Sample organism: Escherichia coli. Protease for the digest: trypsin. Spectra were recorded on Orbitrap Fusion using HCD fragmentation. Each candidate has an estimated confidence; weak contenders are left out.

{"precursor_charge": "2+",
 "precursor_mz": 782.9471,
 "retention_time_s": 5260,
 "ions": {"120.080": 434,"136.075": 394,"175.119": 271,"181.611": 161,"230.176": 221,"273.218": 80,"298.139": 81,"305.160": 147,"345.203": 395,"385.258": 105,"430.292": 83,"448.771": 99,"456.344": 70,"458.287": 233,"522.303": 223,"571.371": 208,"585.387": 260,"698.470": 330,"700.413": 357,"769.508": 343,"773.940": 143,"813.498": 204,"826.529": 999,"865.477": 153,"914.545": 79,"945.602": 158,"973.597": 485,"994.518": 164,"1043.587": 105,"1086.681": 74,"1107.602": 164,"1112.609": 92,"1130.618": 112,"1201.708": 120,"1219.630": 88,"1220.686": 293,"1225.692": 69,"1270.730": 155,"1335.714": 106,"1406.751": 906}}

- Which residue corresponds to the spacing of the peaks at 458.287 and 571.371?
  The peaks are 113.084 apart, matching leucine or isoleucine (L/I) with residue mass 113.084.

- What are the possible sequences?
  [+229.1629]-DLIELTESLFR
Reliability: 0.99
Other candidates: none

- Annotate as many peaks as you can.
  imm(F) at 120.080 | y1 at 175.119 | y2-NH3 at 305.160 | b1 at 345.203 | a2 at 430.292 | b2 at 458.287 | y4 at 522.303 | b3 at 571.371 | b4 at 700.413 | precursor-H2O++ at 773.940 | b5 at 813.498 | y7 at 865.477 | b6 at 914.545 | y8 at 994.518 | b7 at 1043.587 | y9 at 1107.602 | b8-H2O at 1112.609 | b8 at 1130.618 | y10 at 1220.686 | b9-H2O at 1225.692